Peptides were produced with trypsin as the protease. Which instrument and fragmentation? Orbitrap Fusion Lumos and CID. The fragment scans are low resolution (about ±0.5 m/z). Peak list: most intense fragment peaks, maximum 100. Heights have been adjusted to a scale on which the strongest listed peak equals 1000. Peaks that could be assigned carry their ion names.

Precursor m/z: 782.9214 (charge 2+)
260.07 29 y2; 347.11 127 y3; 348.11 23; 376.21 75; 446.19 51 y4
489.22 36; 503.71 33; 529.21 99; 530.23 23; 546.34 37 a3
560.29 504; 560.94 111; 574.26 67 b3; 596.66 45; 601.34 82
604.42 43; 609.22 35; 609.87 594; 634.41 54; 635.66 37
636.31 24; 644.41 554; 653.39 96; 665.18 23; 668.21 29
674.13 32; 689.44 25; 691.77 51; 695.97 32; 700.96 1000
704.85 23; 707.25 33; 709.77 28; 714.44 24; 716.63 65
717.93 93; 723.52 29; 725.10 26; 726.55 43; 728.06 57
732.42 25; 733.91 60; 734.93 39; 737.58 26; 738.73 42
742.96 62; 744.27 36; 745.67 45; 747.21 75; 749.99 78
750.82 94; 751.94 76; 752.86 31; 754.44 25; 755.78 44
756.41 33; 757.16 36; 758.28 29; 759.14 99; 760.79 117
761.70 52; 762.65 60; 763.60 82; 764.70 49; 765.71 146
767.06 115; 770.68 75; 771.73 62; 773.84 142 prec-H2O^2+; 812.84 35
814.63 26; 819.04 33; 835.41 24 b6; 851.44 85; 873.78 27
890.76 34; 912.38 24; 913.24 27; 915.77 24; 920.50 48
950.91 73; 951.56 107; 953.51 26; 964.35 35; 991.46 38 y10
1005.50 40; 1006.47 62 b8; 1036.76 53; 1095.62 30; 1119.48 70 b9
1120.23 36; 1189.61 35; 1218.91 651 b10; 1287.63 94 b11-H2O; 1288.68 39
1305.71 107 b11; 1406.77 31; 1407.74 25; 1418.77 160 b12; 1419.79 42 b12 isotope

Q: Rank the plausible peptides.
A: (+229.16)-AC(+57.02)IGFGGNLVSIQ - 99%

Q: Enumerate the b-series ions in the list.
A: b3, b6, b8, b9, b10, b11 and b12.

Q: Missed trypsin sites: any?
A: None were missed.

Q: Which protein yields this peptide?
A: Macrophage mannose receptor 1 (MRC1, P22897), residues 976 to 988.

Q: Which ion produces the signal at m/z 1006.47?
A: Ion: b8. m/z: 1006.47. Corresponds to the first 8 residues (ACIGFGGN), charge 1+.